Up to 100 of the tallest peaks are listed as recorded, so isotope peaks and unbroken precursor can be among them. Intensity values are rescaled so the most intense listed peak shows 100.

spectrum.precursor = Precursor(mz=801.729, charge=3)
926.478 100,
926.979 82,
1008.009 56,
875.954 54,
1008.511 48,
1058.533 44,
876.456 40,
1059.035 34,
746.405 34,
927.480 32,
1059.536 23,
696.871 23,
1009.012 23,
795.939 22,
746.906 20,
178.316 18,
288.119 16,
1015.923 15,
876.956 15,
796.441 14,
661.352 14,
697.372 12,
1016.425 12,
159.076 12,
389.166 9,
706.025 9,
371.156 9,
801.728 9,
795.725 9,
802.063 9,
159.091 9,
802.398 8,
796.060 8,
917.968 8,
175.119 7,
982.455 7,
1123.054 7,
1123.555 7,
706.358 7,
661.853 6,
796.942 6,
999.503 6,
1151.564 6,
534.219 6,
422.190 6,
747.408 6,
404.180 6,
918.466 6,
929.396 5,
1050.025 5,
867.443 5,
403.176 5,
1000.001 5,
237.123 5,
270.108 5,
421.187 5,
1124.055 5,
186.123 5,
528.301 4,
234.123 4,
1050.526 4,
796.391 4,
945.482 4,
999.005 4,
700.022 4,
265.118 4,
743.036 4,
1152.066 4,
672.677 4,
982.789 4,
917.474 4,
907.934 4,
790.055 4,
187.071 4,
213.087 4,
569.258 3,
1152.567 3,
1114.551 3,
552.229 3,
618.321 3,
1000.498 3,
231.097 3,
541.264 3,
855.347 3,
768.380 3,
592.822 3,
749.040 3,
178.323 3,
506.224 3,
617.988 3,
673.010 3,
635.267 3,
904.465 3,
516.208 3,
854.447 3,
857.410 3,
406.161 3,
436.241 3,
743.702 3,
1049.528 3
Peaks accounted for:
| m/z | ion |
|---|---|
| 159.08 | b2 |
| 175.12 | y1 |
| 187.07 | int GE |
| 213.09 | int ET-H2O |
| 231.10 | int ET |
| 237.12 | int TY-CO |
| 265.12 | int TY |
| 270.11 | b3-H2O |
| 288.12 | b3 |
| 371.16 | b4-H2O |
| 389.17 | b4 |
| 436.24 | y7 2+ |
| 528.30 | y9 2+ |
| 534.22 | b5-H2O |
| 552.23 | b5 |
| 592.82 | y10 2+ |
| 635.27 | b6-H2O |
| 661.35 | y11 2+ |
| 661.85 | y11 2+ 13C |
| 696.87 | y12 2+ |
| 697.37 | y12 2+ 13C |
| 706.03 | y18 3+ |
| 706.36 | y18 3+ 13C |
| 746.41 | y13 2+ |
| 746.91 | y13 2+ 13C |
| 747.41 | y13 2+ 13C2 |
| 749.04 | y19 3+ |
| 795.73 | prec-H2O 3+ |
| 795.94 | y14 2+ |
| 796.06 | prec-H2O 3+ 13C |
| 796.39 | prec-H2O 3+ 13C2 |
| 796.44 | y14 2+ 13C |
| 796.94 | y14 2+ 13C2 |
| 801.73 | prec 3+ |
| 802.06 | prec 3+ 13C |
| 802.40 | prec 3+ 13C2 |
| 854.45 | y7-NH3 |
| 867.44 | y15-NH3 2+ |
| 875.95 | y15 2+ |
| 876.46 | y15 2+ 13C |
| 876.96 | y15 2+ 13C2 |
| 917.47 | y16-H2O 2+ |
| 917.97 | y16-NH3 2+ |
| 918.47 | y16-NH3 2+ 13C |
| 926.48 | y16 2+ |
| 926.98 | y16 2+ 13C |
| 927.48 | y16 2+ 13C2 |
| 999.01 | y17-H2O 2+ |
| 999.50 | y17-NH3 2+ |
| 1000.00 | y17-NH3 2+ 13C |
| 1000.50 | y17-NH3 2+ 13C2 |
| 1008.01 | y17 2+ |
| 1008.51 | y17 2+ 13C |
| 1009.01 | y17 2+ 13C2 |
| 1049.53 | y18-H2O 2+ |
| 1050.03 | y18-NH3 2+ |
| 1050.53 | y18-NH3 2+ 13C |
| 1058.53 | y18 2+ |
| 1059.04 | y18 2+ 13C |
| 1059.54 | y18 2+ 13C2 |
| 1114.55 | y19-NH3 2+ |
| 1123.05 | y19 2+ |
| 1123.56 | y19 2+ 13C |
| 1124.06 | y19 2+ 13C2 |
| 1151.56 | y20 2+ |
| 1152.07 | y20 2+ 13C |
| 1152.57 | y20 2+ 13C2 |
Match: TGETYTC(+57.02)VVAHEALPNRVTER
Confidence in the match: 99%
Other contenders: none found
Share of listed intensity explained: 85%
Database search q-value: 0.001
Organism: Homo sapiens
Peptide ends: one end was not made by the enzyme
Stretches of unproven order: A13-L14, P15-E20

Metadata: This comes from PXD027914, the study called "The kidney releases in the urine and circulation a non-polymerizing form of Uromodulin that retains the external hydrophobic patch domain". Sampled organism(s): Homo sapiens. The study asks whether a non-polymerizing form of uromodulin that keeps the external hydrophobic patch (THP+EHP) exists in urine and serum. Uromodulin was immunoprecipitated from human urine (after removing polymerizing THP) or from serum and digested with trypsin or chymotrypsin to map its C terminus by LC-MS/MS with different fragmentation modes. Sample details: method: Orbitrap Fusion Lumos, trypsin digest, EThcD. Protease: trypsin. Precursor fragmentation: HCD.